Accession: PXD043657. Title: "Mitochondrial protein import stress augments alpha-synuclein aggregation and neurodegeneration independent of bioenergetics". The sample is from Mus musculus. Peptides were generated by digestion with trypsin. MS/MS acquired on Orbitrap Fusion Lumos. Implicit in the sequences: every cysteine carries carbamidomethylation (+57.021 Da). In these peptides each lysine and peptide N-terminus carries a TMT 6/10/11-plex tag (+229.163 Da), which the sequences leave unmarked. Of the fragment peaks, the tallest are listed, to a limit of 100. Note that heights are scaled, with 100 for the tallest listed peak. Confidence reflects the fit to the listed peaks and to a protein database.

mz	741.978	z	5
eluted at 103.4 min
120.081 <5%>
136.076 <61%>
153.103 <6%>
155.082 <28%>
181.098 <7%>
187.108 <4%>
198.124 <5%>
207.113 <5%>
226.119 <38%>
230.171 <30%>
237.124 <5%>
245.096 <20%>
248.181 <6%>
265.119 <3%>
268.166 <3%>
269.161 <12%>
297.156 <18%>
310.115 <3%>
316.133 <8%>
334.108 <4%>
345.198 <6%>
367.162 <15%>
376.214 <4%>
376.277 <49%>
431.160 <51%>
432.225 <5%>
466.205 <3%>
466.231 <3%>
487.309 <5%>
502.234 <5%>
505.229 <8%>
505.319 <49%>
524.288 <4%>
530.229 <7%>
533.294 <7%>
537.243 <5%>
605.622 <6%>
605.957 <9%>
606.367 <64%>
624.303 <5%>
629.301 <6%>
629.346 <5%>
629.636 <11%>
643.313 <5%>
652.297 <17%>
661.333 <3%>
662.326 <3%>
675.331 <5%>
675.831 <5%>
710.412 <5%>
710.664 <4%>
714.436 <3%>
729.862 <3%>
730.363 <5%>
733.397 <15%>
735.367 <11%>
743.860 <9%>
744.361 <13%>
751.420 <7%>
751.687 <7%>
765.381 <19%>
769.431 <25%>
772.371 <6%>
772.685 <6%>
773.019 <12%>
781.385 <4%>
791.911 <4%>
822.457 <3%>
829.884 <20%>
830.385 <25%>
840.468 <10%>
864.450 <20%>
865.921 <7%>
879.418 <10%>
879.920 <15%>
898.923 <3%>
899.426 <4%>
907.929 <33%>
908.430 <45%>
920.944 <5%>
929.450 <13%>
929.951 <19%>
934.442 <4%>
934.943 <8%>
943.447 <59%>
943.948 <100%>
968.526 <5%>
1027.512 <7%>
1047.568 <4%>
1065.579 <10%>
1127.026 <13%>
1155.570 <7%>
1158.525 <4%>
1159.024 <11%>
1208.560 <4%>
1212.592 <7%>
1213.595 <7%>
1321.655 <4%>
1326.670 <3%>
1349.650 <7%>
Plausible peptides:
#1 DCFIVYQGHHGDVGAPM(+15.99)ADVILPGAAYTEK: 99%
Elemental formula: C160[13C]8H255N39[15N]2O49S2
Intensity explained: 84%
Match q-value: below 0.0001
Protein match: NADH-ubiquinone oxidoreductase 75 kDa subunit, mitochondrial (Ndufs1, Q91VD9)
Location: 563-592
Observed mass: 3704.854 Da
Order not shown by the fragments: P16-M17, A18-D19, V20-L22, G24-A25
Assignments: 943.948 [b15++ isotope], 606.367 [y3], 136.076 [imm(Y)], 943.447 [b15++], 431.160 [internal-PM(+15.99)AD], 376.277 [y1], 505.319 [y2], 908.430 [b14++ isotope], 226.119 [internal-GAP], 907.929 [b14++], 230.171 [intact tag], 155.082 [internal-PG], 830.385 [b12++ isotope], 769.431 [y4], 829.884 [b12++], 245.096 [internal-PM(+15.99)], 864.450 [b5], 765.381 [b4], 297.156 [internal-PGAA], 652.297 [b3], 879.920 [b13++ isotope], 744.361 [b10++ isotope], 773.019 [b19+++ isotope], 629.636 [b15+++ isotope], 1159.024 [b19++ isotope], 1065.579 [y8], 879.418 [b13++], 840.468 [y5], 605.957 [b14+++ isotope], 743.860 [b10++], 316.133 [internal-APM(+15.99)], 934.943 [b15-NH3++], 505.229 [b2], 533.294 [y8++], 530.229 [internal-PM(+15.99)ADV], 1155.570 [b7], 1213.595 [b8 isotope], 1212.592 [b8], 1027.512 [b6], 751.420 [y4-H2O], 1349.650 [b9], 629.301 [b15+++], 345.198 [b1], 772.371 [b11++], 772.685 [b19+++], 605.622 [b14+++], 675.831 [b9++ isotope], 968.526 [y7], 120.081 [imm(F)], 643.313 [internal-PM(+15.99)ADVI], 487.309 [y2-H2O], 624.303 [a3], 237.124 [internal-YT-CO], 675.331 [b9++], 1047.568 [y8-H2O], 934.442 [b15-H2O++], 524.288 [y8-H2O++], 710.664 [b17+++], 1158.525 [b19++], 899.426 [b14-H2O++ isotope], 1321.655 [a9], 376.214 [y4-H2O++], 334.108 [internal-M(+15.99)AD], 310.115 [internal-HGD], 265.119 [internal-YT], 268.166 [internal-LPG], 898.923 [b14-H2O++], 822.457 [y5-H2O]